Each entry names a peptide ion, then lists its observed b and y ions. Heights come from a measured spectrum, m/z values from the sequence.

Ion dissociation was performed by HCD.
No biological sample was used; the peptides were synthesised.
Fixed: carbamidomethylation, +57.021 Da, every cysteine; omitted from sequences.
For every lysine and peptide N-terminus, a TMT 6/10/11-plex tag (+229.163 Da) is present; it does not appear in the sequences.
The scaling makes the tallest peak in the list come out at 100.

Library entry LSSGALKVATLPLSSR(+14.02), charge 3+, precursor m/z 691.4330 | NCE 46
[189.135,100] "y_1";
[276.167,11] "y_2";
[343.254,53] "b_1";
[363.199,9] "y_3";
[430.286,42] "b_2";
[476.283,5] "y_4";
[517.318,19] "b_3";
[558.363,68] "b_7++";
[573.336,45] "y_5";
[574.340,41] "b_4";
[607.897,30] "b_8++";
[643.416,39] "b_9++";
[645.377,57] "b_5";
[657.919,6] "y_10++";
[686.420,17] "y_6";
[693.940,33] "b_10++";
[750.482,6] "b_11++";
[758.461,23] "b_6";
[787.467,15] "y_7";
[858.504,24] "y_8";
[865.522,3] "y_15++";
[957.573,23] "y_9";
[1214.787,3] "b_8";
[1314.831,5] "y_10"

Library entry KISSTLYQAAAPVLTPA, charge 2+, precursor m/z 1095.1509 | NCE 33
[187.108,25] "y_2";
[288.155,8] "y_3";
[587.428,5] "b_1";
[597.361,6] "y_6";
[668.398,2] "y_7";
[690.419,51] "b_8++";
[700.512,4] "b_2";
[725.937,82] "b_9++";
[761.456,100] "b_10++";
[787.544,2] "b_3";
[796.974,78] "b_11++";
[845.501,2] "b_12++";
[874.576,2] "b_4";
[895.035,6] "b_13++";
[951.577,1] "b_14++";
[975.624,4] "b_5";
[1088.708,7] "b_6";
[1251.771,8] "b_7";
[1379.830,8] "b_8";
[1450.867,7] "b_9";
[1521.904,12] "b_10";
[1592.941,15] "b_11"

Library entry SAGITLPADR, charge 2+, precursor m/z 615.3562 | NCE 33
[175.119,100] "y_1";
[290.146,3] "y_2";
[317.202,17] "b_1";
[361.183,1] "y_3";
[388.239,12] "b_2";
[445.261,9] "b_3";
[458.236,14] "y_4";
[558.345,16] "b_4";
[571.320,5] "y_5";
[659.393,28] "b_5";
[672.367,9] "y_6";
[772.477,28] "b_6";
[785.452,2] "y_7";
[842.473,8] "y_8";
[913.510,8] "y_9";
[940.567,1] "b_8";
[1055.593,18] "b_9"

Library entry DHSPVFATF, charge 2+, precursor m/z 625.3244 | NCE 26
[166.086,8] "y_1";
[267.134,36] "y_2";
[333.674,3] "b_4++";
[338.171,4] "y_3";
[345.197,2] "b_1";
[383.208,63] "b_5++";
[456.742,93] "b_6++";
[482.256,8] "b_2";
[485.239,7] "y_4";
[492.261,100] "b_7++";
[542.785,42] "b_8++";
[569.288,29] "b_3";
[681.361,5] "y_6";
[765.409,55] "b_5";
[912.478,35] "b_6";
[983.515,41] "b_7";
[1084.562,3] "b_8"

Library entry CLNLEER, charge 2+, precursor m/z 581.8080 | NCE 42
[175.119,92] "y_1";
[304.162,84] "y_2";
[390.201,56] "b_1";
[433.204,5] "y_3";
[503.285,27] "b_2";
[546.288,7] "y_4";
[617.328,100] "b_3";
[660.331,8] "y_5";
[730.412,31] "b_4";
[773.415,11] "y_6";
[859.455,21] "b_5"

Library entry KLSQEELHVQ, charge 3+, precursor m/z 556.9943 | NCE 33
[147.076,21] "y_1";
[246.145,15] "y_2";
[294.218,2] "b_1++";
[383.204,3] "y_3";
[458.305,3] "b_4++";
[496.288,3] "y_4";
[522.826,8] "b_5++";
[587.348,63] "b_6++";
[643.890,100] "b_7++";
[712.419,19] "b_8++";
[761.953,3] "b_9++";
[1173.688,2] "b_6";
[1286.772,3] "b_7"

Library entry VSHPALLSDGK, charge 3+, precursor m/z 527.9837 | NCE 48
[277.168,26] "b_3++";
[325.695,9] "b_4++";
[329.239,23] "b_1";
[361.213,17] "b_5++";
[376.276,7] "y_1";
[416.271,47] "b_2";
[433.297,41] "y_2";
[548.324,9] "y_3";
[553.330,100] "b_3";
[635.356,18] "y_4";
[721.419,2] "b_5";
[748.440,7] "y_5";
[861.524,2] "y_6"

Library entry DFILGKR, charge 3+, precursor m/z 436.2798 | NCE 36
[175.119,71] "y_1";
[266.692,3] "y_2++";
[295.203,9] "y_3++";
[345.197,66] "b_1";
[351.745,13] "y_4++";
[408.287,10] "y_5++";
[481.821,92] "y_6++";
[492.266,100] "b_2";
[566.860,36] "b_6++";
[589.398,4] "y_3";
[605.350,65] "b_3";
[702.482,6] "y_4";
[718.434,10] "b_4";
[775.455,5] "b_5";
[815.566,2] "y_5"